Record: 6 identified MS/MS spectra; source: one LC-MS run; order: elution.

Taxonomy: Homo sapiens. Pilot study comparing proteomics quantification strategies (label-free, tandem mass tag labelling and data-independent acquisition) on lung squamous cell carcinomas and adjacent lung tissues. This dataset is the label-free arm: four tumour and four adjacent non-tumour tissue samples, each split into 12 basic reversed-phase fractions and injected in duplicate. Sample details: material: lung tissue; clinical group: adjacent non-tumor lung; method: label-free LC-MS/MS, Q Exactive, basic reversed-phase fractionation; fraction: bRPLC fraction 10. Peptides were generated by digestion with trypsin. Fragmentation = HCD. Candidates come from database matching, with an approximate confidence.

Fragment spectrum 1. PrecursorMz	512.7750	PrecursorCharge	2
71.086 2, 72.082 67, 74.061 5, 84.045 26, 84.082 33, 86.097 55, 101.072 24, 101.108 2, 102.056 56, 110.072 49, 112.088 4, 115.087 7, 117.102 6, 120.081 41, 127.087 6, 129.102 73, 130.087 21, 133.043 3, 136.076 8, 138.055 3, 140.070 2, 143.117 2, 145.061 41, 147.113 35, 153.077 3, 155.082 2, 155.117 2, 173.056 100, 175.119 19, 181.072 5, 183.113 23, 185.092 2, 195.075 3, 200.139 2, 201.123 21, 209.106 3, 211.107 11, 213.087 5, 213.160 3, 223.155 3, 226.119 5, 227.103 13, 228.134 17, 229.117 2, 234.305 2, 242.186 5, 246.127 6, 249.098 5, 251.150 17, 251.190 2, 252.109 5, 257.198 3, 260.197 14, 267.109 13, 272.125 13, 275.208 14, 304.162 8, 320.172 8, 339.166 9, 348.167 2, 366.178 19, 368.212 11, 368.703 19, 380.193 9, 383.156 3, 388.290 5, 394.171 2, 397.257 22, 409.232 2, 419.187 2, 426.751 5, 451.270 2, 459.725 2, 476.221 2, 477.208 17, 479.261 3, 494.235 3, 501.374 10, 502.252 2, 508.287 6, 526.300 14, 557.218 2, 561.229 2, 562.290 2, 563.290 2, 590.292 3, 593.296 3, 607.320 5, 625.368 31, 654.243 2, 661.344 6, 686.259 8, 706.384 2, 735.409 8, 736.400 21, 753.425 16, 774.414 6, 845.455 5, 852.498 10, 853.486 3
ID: [Carbamyl]-EVQVEHIK (0.99)
Matched intensity: 73% | Residues the ladder does not order: none
Interpreted peaks: 72.082 imm(V); 84.045 imm(E-H2O); 84.082 imm(K-NH3); 86.097 imm(L/I); 101.072 imm(Q); 101.108 imm(K); 102.056 imm(E); 110.072 imm(H); 129.102 y1-H2O; 130.087 y1-NH3; 145.061 a1; 147.113 y1; 173.056 b1; 200.139 internal VQ-CO; 201.123 internal VE-CO; 211.107 internal VE-H2O; 223.155 internal HI-CO; 228.134 internal VQ; 229.117 internal VE; 242.186 y2-H2O; 249.098 internal EH-H2O; 251.150 internal HI; 260.197 y2; 267.109 internal EH; 272.125 b2; 348.167 internal VEH-H2O; 366.178 internal VEH; 368.212 y6-H2O²⁺; 368.703 y6-NH3²⁺; 380.193 internal EHI; 383.156 b3-NH3; 397.257 y3; 426.751 y7²⁺; 479.261 internal VEHI; 494.235 internal QVEH; 508.287 y4-H2O; 526.300 y4; 625.368 y5; 735.409 y6-H2O; 736.400 y6-NH3; 753.425 y6; 852.498 y7

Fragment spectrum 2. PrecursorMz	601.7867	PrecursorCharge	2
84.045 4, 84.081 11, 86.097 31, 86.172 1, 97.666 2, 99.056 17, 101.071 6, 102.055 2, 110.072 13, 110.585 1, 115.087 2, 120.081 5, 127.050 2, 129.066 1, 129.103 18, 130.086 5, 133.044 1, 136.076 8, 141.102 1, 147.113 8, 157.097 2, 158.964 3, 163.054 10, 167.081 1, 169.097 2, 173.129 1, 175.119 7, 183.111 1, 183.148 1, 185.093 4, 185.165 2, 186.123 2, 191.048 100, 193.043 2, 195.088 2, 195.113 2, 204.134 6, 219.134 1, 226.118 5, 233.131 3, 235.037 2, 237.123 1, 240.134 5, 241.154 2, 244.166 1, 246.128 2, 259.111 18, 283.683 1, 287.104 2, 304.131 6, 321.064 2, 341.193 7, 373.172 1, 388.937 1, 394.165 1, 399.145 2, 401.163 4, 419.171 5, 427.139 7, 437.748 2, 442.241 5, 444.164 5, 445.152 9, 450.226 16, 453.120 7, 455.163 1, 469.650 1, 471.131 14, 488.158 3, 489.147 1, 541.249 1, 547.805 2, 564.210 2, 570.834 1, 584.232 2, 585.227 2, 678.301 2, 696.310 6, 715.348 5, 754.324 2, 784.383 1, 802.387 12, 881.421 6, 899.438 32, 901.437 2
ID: [Carbamyl]-M[Oxidation]IPSLC[Carbamidomethyl]THGK (0.99)
Matched intensity: 63% | Residues the ladder does not order: L5-C6
Interpreted peaks: 84.081 imm(K-NH3); 86.097 imm(L/I); 110.072 imm(H); 129.103 y1-H2O; 130.086 y1-NH3; 133.044 imm(C(cam)); 147.113 y1; 157.097 internal PS-CO; 163.054 a1; 167.081 internal PS-H2O; 185.093 internal PS; 186.123 y2-H2O; 191.048 b1; 195.088 internal HG; 204.134 y2; 240.134 b2-CH4SO; 304.131 b2; 341.193 y3; 399.145 internal C[Carbamidomethyl]TH; 442.241 y4; 450.226 y8²⁺; 696.310 internal PSLC[Carbamidomethyl]TH; 715.348 y6; 784.383 y7-H2O; 802.387 y7; 881.421 y8-H2O; 899.438 y8

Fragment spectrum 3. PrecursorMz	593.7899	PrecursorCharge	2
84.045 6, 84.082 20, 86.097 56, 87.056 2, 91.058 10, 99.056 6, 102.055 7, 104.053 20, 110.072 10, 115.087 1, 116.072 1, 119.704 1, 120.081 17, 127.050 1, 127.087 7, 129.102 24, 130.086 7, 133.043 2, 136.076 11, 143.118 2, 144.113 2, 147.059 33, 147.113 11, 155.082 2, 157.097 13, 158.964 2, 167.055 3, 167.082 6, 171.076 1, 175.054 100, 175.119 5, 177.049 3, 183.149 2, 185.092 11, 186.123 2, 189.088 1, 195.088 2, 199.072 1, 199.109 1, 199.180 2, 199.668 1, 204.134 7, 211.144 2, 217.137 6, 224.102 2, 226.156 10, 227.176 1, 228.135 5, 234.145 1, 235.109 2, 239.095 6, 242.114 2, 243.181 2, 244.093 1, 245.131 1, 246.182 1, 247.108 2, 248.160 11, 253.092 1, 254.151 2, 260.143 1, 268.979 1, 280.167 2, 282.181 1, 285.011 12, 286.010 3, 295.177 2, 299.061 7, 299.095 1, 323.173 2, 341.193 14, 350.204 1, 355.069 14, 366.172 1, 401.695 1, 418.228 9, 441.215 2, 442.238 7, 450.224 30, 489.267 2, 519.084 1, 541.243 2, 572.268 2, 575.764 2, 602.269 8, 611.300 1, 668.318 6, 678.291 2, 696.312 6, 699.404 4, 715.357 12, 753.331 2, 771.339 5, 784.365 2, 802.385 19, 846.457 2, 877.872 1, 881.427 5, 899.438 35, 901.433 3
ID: [Carbamyl]-MIPSLC[Carbamidomethyl]THGK (0.99)
Matched intensity: 66% | Residues the ladder does not order: none
Interpreted peaks: 84.082 imm(K-NH3); 86.097 imm(L/I); 104.053 imm(M); 110.072 imm(H); 129.102 y1-H2O; 130.086 y1-NH3; 133.043 imm(C(cam)); 147.059 a1; 147.113 y1; 157.097 internal PS-CO; 167.082 internal PS-H2O; 175.054 b1; 183.149 internal IP-CO; 185.092 internal PS; 186.123 y2-H2O; 195.088 internal HG; 204.134 y2; 211.144 internal IP; 260.143 a2; 341.193 y3; 401.695 y7²⁺; 441.215 y8-H2O²⁺; 442.238 y4; 450.224 y8²⁺; 602.269 y5; 696.312 internal PSLC[Carbamidomethyl]TH; 715.357 y6; 802.385 y7; 881.427 y8-H2O; 899.438 y8

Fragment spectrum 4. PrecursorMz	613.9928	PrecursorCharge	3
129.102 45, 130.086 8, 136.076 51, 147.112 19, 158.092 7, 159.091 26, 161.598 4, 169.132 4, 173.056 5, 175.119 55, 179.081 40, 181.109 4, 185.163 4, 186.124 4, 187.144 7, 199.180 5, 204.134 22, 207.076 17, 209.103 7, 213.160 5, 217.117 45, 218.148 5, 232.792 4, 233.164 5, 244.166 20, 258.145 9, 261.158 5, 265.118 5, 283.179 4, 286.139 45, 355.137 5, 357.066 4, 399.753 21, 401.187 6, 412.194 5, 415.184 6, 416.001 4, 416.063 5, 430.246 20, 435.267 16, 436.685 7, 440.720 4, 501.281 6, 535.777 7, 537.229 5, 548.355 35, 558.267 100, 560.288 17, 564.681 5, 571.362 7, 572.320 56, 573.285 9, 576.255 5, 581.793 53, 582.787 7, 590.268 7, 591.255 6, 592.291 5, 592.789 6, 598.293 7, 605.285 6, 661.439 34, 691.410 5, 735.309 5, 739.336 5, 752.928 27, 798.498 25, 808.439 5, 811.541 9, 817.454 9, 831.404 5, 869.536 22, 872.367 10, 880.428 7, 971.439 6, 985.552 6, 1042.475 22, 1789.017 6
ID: [Carbamyl]-YEGGREHVAHLLFLR (0.99)
Matched intensity: 37% | Residues the ladder does not order: G3-E6, F13-L14
Interpreted peaks: 136.076 imm(Y); 158.092 y1-NH3; 175.119 y1; 179.081 a1; 207.076 b1; 399.753 y6²⁺; 435.267 y3; 436.685 b7²⁺; 548.355 y4; 590.268 b10²⁺; 661.439 y5; 735.309 b6; 752.928 y13²⁺; 798.498 y6; 808.439 y14-H2O²⁺; 817.454 y14²⁺; 869.536 y7; 872.367 b7; 971.439 b8; 1042.475 b9

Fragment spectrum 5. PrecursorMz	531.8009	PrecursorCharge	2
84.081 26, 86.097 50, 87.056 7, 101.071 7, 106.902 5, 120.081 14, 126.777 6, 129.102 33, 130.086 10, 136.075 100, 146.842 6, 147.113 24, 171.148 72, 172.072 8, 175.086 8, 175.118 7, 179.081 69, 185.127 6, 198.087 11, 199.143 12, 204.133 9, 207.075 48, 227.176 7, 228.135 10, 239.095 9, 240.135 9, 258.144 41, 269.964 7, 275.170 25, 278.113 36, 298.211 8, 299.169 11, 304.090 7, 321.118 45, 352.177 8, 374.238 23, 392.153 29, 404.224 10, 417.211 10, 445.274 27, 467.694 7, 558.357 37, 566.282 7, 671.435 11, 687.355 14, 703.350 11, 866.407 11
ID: [Carbamyl]-YNALLAVQK (0.99)
Matched intensity: 69% | Residues the ladder does not order: none
Interpreted peaks: 84.081 imm(K-NH3); 86.097 imm(L/I); 87.056 imm(N); 101.071 imm(Q); 129.102 y1-H2O; 130.086 y1-NH3; 136.075 imm(Y); 147.113 y1; 179.081 a1; 185.127 internal AL; 207.075 b1; 227.176 internal LL; 228.135 internal VQ; 258.144 y2-NH3; 275.170 y2; 298.211 internal ALL; 299.169 internal NAL; 304.090 b2-NH3; 321.118 b2; 374.238 y3; 392.153 b3; 445.274 y4; 558.357 y5; 671.435 y6

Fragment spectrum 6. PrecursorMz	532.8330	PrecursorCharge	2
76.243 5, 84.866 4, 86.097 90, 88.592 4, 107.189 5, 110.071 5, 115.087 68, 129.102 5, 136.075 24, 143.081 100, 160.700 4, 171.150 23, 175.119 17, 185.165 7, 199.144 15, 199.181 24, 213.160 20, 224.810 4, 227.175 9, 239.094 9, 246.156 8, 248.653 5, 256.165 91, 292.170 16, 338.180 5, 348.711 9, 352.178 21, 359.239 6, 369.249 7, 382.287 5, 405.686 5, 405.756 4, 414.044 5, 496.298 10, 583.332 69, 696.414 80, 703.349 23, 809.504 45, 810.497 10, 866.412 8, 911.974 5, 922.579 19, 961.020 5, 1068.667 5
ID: [Carbamyl]-VLLLSHLAR (0.99)
Matched intensity: 75% | Residues the ladder does not order: none
Interpreted peaks: 86.097 imm(L/I); 110.071 imm(H); 115.087 a1; 143.081 b1; 175.119 y1; 199.181 internal LL-CO; 227.175 internal LL; 246.156 y2; 248.653 y4²⁺; 256.165 b2; 292.170 y5²⁺; 338.180 internal LSH; 348.711 y6²⁺; 359.239 y3; 369.249 b3; 496.298 y4; 583.332 y5; 696.414 y6; 809.504 y7; 922.579 y8